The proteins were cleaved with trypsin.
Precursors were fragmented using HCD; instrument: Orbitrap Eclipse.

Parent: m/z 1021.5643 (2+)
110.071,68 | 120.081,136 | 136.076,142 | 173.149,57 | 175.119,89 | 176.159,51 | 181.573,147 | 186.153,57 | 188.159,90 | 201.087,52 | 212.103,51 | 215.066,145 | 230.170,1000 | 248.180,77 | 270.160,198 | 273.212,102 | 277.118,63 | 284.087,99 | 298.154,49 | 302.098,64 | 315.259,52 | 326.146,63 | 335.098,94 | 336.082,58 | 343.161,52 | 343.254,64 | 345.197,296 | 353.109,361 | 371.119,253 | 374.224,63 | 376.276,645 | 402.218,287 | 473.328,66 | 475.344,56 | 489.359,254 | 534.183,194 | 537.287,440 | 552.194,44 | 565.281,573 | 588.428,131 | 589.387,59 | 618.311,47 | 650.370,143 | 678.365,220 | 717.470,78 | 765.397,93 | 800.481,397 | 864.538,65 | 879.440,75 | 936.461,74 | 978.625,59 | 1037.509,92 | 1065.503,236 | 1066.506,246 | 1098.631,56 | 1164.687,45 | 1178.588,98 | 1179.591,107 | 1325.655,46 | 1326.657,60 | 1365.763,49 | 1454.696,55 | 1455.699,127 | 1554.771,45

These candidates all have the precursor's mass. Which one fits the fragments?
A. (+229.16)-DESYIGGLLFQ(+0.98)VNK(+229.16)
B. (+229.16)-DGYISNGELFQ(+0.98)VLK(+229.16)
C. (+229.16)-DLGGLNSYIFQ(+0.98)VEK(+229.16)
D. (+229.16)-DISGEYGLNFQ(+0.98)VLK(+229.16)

B, that is, (+229.16)-DGYISNGELFQ(+0.98)VLK(+229.16). Compare the matched b and y ions: 3 for A, 16 for B, 2 for C and 9 for D.

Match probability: 0.99
Assignments:
m/z 120.081: Imm-F
m/z 136.076: Imm-Y
m/z 230.170: cleaved tag
m/z 277.118: internal FQ(+0.98)
m/z 345.197: b1
m/z 374.224: a2
m/z 376.276: y1
m/z 402.218: b2
m/z 489.359: y2
m/z 537.287: a3
m/z 565.281: b3
m/z 588.428: y3
m/z 650.370: a4
m/z 678.365: b4
m/z 717.470: y4
m/z 765.397: b5
m/z 864.538: y5
m/z 879.440: b6
m/z 936.461: b7
m/z 1037.509: a8
m/z 1065.503: b8
m/z 1066.506: b8 isotope
m/z 1178.588: b9
m/z 1179.591: b9 isotope
m/z 1325.655: b10
m/z 1326.657: b10 isotope
m/z 1454.696: b11